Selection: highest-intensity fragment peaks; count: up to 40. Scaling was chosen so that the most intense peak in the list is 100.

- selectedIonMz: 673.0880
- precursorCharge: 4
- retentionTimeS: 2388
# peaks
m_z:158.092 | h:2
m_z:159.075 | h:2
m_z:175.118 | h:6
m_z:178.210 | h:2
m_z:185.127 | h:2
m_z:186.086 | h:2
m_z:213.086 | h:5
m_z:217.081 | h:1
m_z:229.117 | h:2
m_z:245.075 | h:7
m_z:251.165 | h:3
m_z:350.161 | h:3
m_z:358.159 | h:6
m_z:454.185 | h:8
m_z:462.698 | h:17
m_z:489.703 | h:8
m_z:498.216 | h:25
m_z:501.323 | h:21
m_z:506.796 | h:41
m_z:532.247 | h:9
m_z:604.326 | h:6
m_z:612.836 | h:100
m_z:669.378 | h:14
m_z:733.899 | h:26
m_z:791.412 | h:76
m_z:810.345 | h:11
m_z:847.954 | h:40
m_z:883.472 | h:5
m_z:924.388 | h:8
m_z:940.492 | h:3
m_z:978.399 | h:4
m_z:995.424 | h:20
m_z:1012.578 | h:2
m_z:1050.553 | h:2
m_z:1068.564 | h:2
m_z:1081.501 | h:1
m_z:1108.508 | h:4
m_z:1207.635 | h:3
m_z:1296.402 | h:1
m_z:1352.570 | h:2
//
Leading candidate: ASNGHSAGQNAIDELPDISPVDGIRR (fairly confident, 90%)
Modified residues: none; Elemental formula: C111H181N37O41; Precursor error: +0.5 ppm; Bond coverage: 11 of 25; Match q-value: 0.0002; Precursor neutral mass: 2688.323 Da
Peak identities: 175.12 [y1], 501.32 [y4], 251.17 [y4++], 1012.58 [y9], 506.80 [y9++], 612.84 [y11++], 669.38 [y12++], 733.90 [y13++], 791.41 [y14++], 847.95 [y15++], 883.47 [y16++], 940.49 [y17++], 159.08 [b2], 810.35 [b9], 924.39 [b10], 462.70 [b10++], 995.42 [b11], 498.22 [b11++], 1108.51 [b12], 1352.57 [b14], 158.09 [y1-NH3], 1207.64 [y11-NH3], 604.33 [y11-NH3++], 454.19 [b10-NH3++], 978.40 [b11-NH3], 489.70 [b11-NH3++], 185.13 [internal-AI], 186.09 [internal-GQ], 213.09 [internal-PD], 217.08 [internal-DE-CO], 229.12 [internal-ID], 245.08 [internal-DE], 358.16 [internal-IDE]

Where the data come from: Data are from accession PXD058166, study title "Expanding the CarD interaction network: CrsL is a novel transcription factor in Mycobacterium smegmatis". Sample origin: Mycolicibacterium smegmatis. Digestion enzyme: trypsin. MS2 spectra: HCD, acquired on Orbitrap Fusion Lumos.